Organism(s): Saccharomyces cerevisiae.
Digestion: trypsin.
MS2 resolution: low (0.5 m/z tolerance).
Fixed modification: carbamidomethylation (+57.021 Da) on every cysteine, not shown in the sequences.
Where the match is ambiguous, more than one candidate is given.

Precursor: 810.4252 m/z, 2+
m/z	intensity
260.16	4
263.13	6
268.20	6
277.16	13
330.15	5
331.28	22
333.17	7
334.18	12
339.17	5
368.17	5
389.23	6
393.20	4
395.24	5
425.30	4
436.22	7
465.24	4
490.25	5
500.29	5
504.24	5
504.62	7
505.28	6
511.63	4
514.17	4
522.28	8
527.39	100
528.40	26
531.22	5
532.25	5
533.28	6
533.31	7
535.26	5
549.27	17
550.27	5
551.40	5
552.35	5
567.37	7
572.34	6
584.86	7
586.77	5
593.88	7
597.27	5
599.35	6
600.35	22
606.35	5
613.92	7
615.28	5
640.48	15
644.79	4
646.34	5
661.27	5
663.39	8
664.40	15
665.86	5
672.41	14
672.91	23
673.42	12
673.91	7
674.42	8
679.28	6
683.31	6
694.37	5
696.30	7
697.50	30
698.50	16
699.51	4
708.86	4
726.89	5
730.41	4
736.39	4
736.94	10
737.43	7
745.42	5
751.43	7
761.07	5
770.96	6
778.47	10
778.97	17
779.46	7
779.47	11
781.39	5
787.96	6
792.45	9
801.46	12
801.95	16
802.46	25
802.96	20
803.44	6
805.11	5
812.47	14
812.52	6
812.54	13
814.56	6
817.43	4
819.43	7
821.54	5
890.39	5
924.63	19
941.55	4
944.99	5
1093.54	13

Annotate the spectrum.
527.39 (y5), 697.50 (y7), 528.40 (y5 iso1), 331.28 (y3), 924.63 (y9), 549.27 (b5), 698.50 (y7 iso1), 640.48 (y6), 672.41 (y13++), 1093.54 (b10), 277.16 (b2), 334.18 (b3), 801.46 (parent-H2O++), 736.94 (y14++), 792.45 (b7-NH3), 696.30 (b6), 679.28 (b6-NH3), 550.27 (b5 iso1), 532.25 (b5-NH3), 531.22 (b5-H2O)

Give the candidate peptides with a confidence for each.
FEGTNM(ox)INGLPVAIK
Confidence in the match: near certain
Competing matches: none found

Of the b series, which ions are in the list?
b2, b3, b5, b6 and b10.